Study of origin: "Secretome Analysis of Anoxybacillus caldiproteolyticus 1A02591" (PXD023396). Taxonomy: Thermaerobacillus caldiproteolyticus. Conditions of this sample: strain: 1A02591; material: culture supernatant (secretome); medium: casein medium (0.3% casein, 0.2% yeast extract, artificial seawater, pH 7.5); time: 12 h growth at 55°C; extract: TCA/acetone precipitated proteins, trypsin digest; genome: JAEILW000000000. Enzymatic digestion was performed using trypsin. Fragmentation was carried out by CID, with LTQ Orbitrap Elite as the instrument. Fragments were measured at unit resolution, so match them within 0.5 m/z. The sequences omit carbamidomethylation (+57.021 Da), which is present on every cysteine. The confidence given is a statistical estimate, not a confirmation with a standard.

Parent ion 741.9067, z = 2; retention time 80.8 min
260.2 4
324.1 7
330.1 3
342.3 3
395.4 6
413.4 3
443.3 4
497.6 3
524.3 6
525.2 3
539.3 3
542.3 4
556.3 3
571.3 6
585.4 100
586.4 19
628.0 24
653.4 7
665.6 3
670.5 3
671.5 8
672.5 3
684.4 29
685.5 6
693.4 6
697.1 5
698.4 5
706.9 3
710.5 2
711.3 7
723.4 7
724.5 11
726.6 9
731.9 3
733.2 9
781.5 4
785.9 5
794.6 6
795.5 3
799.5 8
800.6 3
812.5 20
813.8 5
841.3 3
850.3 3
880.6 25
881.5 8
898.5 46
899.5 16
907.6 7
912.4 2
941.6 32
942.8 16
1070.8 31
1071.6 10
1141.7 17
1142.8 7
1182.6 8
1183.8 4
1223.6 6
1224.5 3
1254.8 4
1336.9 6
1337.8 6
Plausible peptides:
- EVLAEEQVPEVLK	99%
PTMs: none | Elemental formula: C66H111N15O23 | Calculated monoisotopic mass: 1481.7977 Da | Mass error: +0.8 ppm | Matched intensity: 76% | Bond coverage: 8 of 12
Peak labels: 260.2 -> y2, 324.1 -> b3-H2O, 395.4 -> b4-H2O, 524.3 -> b5-H2O, 542.3 -> b5, 585.4 -> y5, 586.4 -> y5 M+1, 628.0 -> y11 2+, 653.4 -> b6-H2O, 671.5 -> b6, 672.5 -> b6 M+1, 684.4 -> y6, 685.5 -> y6 M+1, 733.2 -> precursor-H2O 2+, 781.5 -> b7-H2O, 794.6 -> y7-H2O, 799.5 -> b7, 800.6 -> b7 M+1, 812.5 -> y7, 880.6 -> b8-H2O, 898.5 -> b8, 899.5 -> b8 M+1, 941.6 -> y8, 942.8 -> y8 M+1, 1070.8 -> y9, 1071.6 -> y9 M+1, 1141.7 -> y10, 1142.8 -> y10 M+1, 1223.6 -> b11, 1224.5 -> b11 M+1, 1254.8 -> y11